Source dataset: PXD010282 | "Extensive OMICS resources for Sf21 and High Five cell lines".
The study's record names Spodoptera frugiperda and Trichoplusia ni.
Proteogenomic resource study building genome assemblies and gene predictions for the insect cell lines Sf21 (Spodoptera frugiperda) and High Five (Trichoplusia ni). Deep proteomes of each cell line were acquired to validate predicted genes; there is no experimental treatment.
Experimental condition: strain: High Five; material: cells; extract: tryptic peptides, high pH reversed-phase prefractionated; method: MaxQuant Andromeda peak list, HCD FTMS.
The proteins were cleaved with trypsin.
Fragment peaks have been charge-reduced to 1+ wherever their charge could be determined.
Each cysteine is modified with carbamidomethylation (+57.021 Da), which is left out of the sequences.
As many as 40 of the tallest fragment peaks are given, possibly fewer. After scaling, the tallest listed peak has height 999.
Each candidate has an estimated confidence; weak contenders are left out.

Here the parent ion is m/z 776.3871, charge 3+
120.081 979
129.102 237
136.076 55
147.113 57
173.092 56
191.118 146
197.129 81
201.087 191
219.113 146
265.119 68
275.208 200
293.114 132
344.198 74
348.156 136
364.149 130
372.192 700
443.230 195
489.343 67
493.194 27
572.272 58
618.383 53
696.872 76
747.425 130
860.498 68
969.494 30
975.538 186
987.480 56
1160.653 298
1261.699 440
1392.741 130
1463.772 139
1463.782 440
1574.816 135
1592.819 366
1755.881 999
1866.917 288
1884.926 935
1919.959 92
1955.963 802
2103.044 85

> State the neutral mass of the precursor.
2326.139 Da, i.e. (m/z − 1.00728) × 3.

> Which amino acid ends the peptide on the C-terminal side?
Lysine, written K.

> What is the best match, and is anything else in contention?
- (pyro)-QIFAEYEAMTGKDIEETIKK [99%]

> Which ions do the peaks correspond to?
120.08 is F immonium, 129.10 is y1-H2O, 136.08 is Y immonium, 147.11 is y1, 173.09 is internal AE-CO, 191.12 is internal FA-CO, 197.13 is a2, 201.09 is internal AE, 219.11 is internal FA, 265.12 is internal EY-CO, 275.21 is y2, 293.11 is internal EY, 344.20 is a3, 348.16 is internal FAE, 364.15 is internal AEY, 372.19 is b3, 443.23 is b4, 489.34 is y4, 493.19 is internal AEYE, 572.27 is b5, 618.38 is y5, 696.87 is y12 2+, 747.43 is y6, 975.54 is y8, 1160.65 is y10, 1261.70 is y11, 1392.74 is y12, 1463.78 is y13, 1574.82 is y14-H2O, 1592.82 is y14, 1755.88 is y15, 1866.92 is y16-H2O, 1884.93 is y16, 1955.96 is y17, 2103.04 is y18

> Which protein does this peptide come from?
Annexin (LOC113499683, A0A7E5W5V9, Trichoplusia ni), residues 214 to 233.

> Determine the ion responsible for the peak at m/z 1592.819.
The peak at m/z 1592.819 is y14: the last 14 residues (EAMTGKDIEETIKK), charge 1+.

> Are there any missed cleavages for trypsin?
2 (after K12 and K19).